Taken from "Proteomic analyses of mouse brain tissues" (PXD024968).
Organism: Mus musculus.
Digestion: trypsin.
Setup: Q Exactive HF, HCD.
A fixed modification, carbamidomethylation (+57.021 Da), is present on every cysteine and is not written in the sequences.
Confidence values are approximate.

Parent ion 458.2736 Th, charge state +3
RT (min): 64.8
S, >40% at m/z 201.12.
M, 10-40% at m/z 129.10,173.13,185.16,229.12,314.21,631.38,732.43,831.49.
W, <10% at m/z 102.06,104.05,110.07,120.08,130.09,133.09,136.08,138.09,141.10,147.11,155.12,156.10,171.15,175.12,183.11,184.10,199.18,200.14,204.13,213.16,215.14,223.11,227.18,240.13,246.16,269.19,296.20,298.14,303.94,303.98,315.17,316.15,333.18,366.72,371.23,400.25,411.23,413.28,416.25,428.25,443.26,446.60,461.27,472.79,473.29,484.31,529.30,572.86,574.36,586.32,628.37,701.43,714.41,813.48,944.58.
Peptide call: DLSLIVTGLKEGK, 0.99
Mods: none; Elemental formula: C61H109N15O20; Intensity explained: 76%; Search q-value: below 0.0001; From protein: Titin (Ttn, A2ASS6); Protein positions: 20644-20656; Residues whose order the peaks leave open: D1-L2
Fragment matches:
102.06	imm. E
129.10	y1-H2O
130.09	y1-NH3
147.11	y1
185.16	int. IV-CO
199.18	int. LI-CO
201.12	a2
204.13	y2
213.16	int. IV
227.18	int. LI
229.12	b2
296.20	int. LSL-H2O
298.14	b3-H2O
314.21	int. LSL
315.17	y3-H2O
316.15	b3
333.18	y3
366.72	y7++
371.23	int. LKE
400.25	int. TGLK
411.23	b4-H2O
413.28	int. SLIV
416.25	y8++
428.25	int. GLKE
443.26	y4-H2O
461.27	y4
472.79	y9++
572.86	y11++
574.36	y5
631.38	y6
714.41	y7-H2O
732.43	y7
813.48	y8-H2O
831.49	y8
944.58	y9